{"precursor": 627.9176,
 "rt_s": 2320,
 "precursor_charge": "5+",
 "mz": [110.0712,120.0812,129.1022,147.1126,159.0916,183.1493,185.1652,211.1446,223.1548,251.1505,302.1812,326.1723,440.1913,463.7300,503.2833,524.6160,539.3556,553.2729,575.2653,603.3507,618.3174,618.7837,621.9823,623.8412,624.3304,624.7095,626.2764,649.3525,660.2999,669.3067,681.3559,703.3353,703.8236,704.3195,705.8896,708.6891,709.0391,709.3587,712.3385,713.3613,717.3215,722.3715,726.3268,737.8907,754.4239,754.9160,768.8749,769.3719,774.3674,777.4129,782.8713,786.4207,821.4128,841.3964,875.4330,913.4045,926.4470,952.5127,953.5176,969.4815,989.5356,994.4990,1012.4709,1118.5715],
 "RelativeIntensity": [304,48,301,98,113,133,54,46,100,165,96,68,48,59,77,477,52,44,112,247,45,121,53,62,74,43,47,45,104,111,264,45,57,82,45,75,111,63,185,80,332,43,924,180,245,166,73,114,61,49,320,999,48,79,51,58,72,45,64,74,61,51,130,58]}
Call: HLC[+57.0215]TNTWVHSTNIPIDKEEEKPVM[+15.9949]LK
Est. probability: 99%
Mods: carbamidomethylation on C3 and oxidation on M24
Elemental formula: C137H219N37O43S2
Calculated mass: 3134.5529 Da
Precursor mass error: -0.4 ppm
Matched intensity: 76%
Bond coverage: 16 of 25
Observed mass: 3134.552 Da
Order taken from the database: H1-L2, C3-N5, T6-W7, E19-K21, P22-L25
Peaks accounted for: 147.1126 [y1]; 603.3507 [y5]; 302.1812 [y5++]; 989.5356 [y8]; 1118.5715 [y9]; 623.8412 [y10++]; 681.3559 [y11++]; 737.8907 [y12++]; 786.4207 [y13++]; 524.6160 [y13+++]; 251.1505 [b2]; 626.2764 [b5]; 913.4045 [b7]; 1012.4709 [b8]; 575.2653 [b9++]; 618.7837 [b10++]; 669.3067 [b11++]; 726.3268 [b12++]; 782.8713 [b13++]; 129.1022 [y1-H2O]; 539.3556 [y5-CH4SO]; 649.3525 [y11-CH4SO++]; 754.4239 [y13-CH4SO++]; 777.4129 [y13-H2O++]; 660.2999 [b11-H2O++]; 717.3215 [b12-H2O++]; 774.3674 [b13-NH3++]; 223.1548 [a2]; 183.1493 [internal IP-CO]; 211.1446 [internal IP]; 326.1723 [internal PID]; 440.1913 [internal HSTN]; 110.0712 [H immonium]; 159.0916 [W immonium]

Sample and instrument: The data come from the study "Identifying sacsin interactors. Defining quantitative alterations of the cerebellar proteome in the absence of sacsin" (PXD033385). The study covers Homo sapiens and Mus musculus. Experimental condition: strain: C57BL/6; material: cerebellum; genotype: Sacs knockout; extract: whole tissue lysate (8 M urea); method: Orbitrap Exploris 480. The protease used was trypsin. The peptide ions were fragmented by HCD.